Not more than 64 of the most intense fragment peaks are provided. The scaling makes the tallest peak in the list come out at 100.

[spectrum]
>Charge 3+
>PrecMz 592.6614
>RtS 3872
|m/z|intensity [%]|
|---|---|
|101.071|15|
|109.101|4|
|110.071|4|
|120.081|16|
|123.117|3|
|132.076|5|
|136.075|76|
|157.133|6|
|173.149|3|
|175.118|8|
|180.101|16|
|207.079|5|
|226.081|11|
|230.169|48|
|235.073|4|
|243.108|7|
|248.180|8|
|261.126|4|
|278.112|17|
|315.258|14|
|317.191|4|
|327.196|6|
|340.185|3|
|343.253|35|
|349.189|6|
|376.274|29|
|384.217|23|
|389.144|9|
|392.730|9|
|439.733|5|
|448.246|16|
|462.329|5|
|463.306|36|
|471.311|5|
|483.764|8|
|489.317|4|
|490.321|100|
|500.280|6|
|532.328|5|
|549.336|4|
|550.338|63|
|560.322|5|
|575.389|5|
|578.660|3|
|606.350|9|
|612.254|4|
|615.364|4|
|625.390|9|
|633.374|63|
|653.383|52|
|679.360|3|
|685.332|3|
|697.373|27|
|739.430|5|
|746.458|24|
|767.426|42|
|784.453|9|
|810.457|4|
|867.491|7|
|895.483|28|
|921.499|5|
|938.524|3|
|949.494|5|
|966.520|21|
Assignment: [TMT6plex]-IFYNQAIM[Oxidation]SSK[TMT6plex] (0.99)
Modifications: a TMT 6/10/11-plex tag on the N-terminus, oxidation on M8 and a TMT 6/10/11-plex tag on K11
Molecular formula: C75[13C]8H132N16[15N]2O22S
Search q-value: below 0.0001
From protein: Methylcrotonoyl-CoA carboxylase beta chain, mitochondrial (Mccc2, Q3ULD5)
Residues: 194-204
Order taken from the database: none
What each peak is: 490.321 [b_2] | 136.075 [immonium Y] | 550.338 [y_3] | 633.374 [y_4-CH4SO] | 653.383 [b_3] | 230.169 [cleaved tag] | 767.426 [b_4] | 463.306 [y_2] | 343.253 [b_1] | 376.274 [y_1] | 895.483 [b_5] | 697.373 [y_4] | 746.458 [y_5-CH4SO] | 966.520 [b_6] | 278.112 [internal-YN] | 120.081 [immonium F] | 101.071 [immonium Q] | 315.258 [a_1] | 625.390 [a_3] | 867.491 [a_5] | 243.108 [internal-NQ] | 349.189 [y_4^2] | 532.328 [y_3-H2O] | 207.079 [internal-M[Oxidation]S-CO] | 949.494 [b_6-NH3] | 739.430 [a_4] | 462.329 [a_2] | 810.457 [y_5] | 235.073 [internal-M[Oxidation]S] | 317.191 [y_4-CH4SO^2] | 261.126 [internal-IM[Oxidation]] | 679.360 [y_4-H2O] | 938.524 [a_6] | 340.185 [y_4-H2O^2]

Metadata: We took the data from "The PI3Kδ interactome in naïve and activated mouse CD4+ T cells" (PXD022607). Organism(s): Mus musculus. Conditions of this sample: material: CD4+ T cell blasts; extract: streptavidin affinity purification; mixed: p110δ-AviTag vs control pull-down, unstimulated vs TCR-stimulated. Proteins were cut into peptides with trypsin. Instrument: Q Exactive Plus (fragmentation by HCD).